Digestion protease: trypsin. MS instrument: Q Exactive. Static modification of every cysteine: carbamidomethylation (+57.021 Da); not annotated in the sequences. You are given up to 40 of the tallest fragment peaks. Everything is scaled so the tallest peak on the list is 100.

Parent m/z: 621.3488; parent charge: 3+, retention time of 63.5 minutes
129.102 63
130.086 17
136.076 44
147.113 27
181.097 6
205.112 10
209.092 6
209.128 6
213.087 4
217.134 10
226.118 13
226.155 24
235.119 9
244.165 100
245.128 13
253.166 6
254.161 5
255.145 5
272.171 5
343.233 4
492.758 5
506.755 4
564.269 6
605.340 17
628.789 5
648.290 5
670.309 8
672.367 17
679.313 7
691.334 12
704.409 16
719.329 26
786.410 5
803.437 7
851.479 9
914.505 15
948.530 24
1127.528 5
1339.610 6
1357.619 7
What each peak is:
  272.17 y2
  605.34 y5
  704.41 y6
  851.48 y7
  948.53 y8
  672.37 b6
  786.41 b7
  914.51 b8
  254.16 y2-H2O
  255.15 y2-NH3
  253.17 b2-NH3
Putative peptide: LRVTSDNKPFVSFVPR
Chance of being right: 0.90
Could also be: none
Formula: C85H136N24O23 | Calculated monoisotopic mass: 1861.0210 Da | Explained intensity: 21% | Backbone bonds with an ion: 7 of 15 | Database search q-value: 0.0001 | Neutral mass: 1861.025 Da